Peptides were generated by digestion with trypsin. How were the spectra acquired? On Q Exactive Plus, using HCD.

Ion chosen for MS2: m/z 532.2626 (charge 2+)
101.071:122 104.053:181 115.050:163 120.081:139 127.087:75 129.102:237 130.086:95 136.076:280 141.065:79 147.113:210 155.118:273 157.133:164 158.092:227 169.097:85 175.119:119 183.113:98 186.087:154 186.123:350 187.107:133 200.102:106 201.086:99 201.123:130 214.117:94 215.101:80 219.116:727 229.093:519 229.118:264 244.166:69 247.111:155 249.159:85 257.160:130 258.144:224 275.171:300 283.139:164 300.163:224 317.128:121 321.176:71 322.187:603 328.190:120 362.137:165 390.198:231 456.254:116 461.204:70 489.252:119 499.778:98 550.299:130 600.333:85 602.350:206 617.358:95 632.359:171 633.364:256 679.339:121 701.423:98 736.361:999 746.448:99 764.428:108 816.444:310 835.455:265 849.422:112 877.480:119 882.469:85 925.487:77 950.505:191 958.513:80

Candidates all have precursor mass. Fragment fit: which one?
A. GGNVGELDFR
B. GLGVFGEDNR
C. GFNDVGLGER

It is A, GGNVGELDFR.

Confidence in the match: confident
Ion assignments: 736.361 y_6, 322.187 y_2, 229.093 b_3, 158.092 y_1-NH3, 115.050 b_2, 120.081 imm. F, 550.299 y_4, 679.339 y_5, 175.119 y_1
Another precursor seems to contribute: M[Oxidation]VDVLVDQK [z=2] - 147.113 y_1, 247.111 b_2, 275.171 y_2, 362.137 b_3, 390.198 y_3, 461.204 b_4, 602.350 y_5, 701.423 y_6, 816.444 y_7